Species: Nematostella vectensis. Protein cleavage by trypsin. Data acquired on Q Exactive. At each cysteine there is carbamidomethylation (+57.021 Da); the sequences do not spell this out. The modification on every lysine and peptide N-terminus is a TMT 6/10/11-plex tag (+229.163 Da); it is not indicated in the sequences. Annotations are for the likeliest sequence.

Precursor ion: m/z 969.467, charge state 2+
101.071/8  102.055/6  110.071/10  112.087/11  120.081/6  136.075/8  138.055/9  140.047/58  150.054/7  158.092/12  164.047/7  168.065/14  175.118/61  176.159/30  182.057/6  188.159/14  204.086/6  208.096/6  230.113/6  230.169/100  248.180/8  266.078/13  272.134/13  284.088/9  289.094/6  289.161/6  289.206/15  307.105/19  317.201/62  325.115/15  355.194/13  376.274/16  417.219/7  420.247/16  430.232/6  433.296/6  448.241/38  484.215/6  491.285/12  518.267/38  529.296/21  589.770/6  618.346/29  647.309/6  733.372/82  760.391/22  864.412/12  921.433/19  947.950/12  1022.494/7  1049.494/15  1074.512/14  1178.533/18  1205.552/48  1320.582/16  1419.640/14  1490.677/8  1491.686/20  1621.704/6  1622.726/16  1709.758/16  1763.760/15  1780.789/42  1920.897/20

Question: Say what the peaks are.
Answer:
175.12 y1
289.16 y2
417.22 y3
518.27 y4
647.31 y5
760.39 y6
1074.51 y9
1205.55 y10
1320.58 y11
1419.64 y12
1490.68 y13
317.20 b1
448.24 b2
618.35 b4
733.37 b5
864.41 b6
921.43 b7
1049.49 b8
1178.53 b9
158.09 y1-NH3
272.13 y2-NH3
430.23 b2-H2O
289.21 a1
420.25 a2
491.29 a3
230.11 internal-TQ
101.07 Q immonium
102.06 E immonium
112.09 R-NH3 immonium
230.17 whole tag

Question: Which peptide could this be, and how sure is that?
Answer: SMAVDMGQELETQNR (99%)